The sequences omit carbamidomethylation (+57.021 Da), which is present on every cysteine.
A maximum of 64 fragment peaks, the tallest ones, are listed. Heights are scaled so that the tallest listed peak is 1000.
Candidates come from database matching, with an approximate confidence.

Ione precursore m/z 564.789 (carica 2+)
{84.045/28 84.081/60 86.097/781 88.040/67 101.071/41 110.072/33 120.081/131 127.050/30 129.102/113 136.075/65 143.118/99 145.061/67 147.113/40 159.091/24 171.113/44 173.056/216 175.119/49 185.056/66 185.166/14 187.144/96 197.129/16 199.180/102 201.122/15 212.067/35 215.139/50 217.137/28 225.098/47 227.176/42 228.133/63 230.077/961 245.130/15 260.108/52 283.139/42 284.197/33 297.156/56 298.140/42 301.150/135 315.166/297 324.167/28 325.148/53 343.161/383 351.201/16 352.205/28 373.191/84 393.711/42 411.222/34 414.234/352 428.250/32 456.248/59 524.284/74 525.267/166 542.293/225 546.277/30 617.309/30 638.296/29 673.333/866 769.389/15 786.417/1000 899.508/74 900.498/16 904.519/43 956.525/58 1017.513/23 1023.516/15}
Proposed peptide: DGGLLMQLD[Dehydrated]GK (probable, 90%)
Measured neutral mass: 1127.563 Da
Identified fragments: {"147.113": "y1", "301.150": "y3", "414.234": "y4", "542.293": "y5", "673.333": "y6", "786.417": "y7", "393.711": "y7 2+", "899.508": "y8", "956.525": "y9", "173.056": "b2", "230.077": "b3", "343.161": "b4", "456.248": "b5", "129.102": "y1-H2O", "283.139": "y3-H2O", "524.284": "y5-H2O", "525.267": "y5-NH3", "769.389": "y7-NH3", "212.067": "b3-H2O", "325.148": "b4-H2O", "88.040": "a1", "145.061": "a2", "315.166": "a4", "428.250": "a5", "143.118": "int(GL-CO)", "171.113": "int(GL)", "199.180": "int(LL-CO)", "217.137": "int(LM-CO)", "227.176": "int(LL)", "228.133": "int(GGL)", "245.130": "int(LM)", "260.108": "int(MQ)", "284.197": "int(GLL)", "373.191": "int(LMQ)", "84.045": "immonium Q-NH3", "84.081": "immonium K-NH3", "86.097": "immonium L/I", "101.071": "immonium Q"}

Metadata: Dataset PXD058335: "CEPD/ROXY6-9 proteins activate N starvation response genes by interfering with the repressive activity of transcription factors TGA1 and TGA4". The sample was sourced from Arabidopsis thaliana. Sample conditions: strain: Col-0; material: root; treatment: biotin 150 µM, 1 h; extract: streptavidin pull-down of biotinylated proteins. The enzyme used for digestion was trypsin. The spectra were recorded on Q Exactive HF. The software merged each recognised isotope cluster into one peak at charge 1.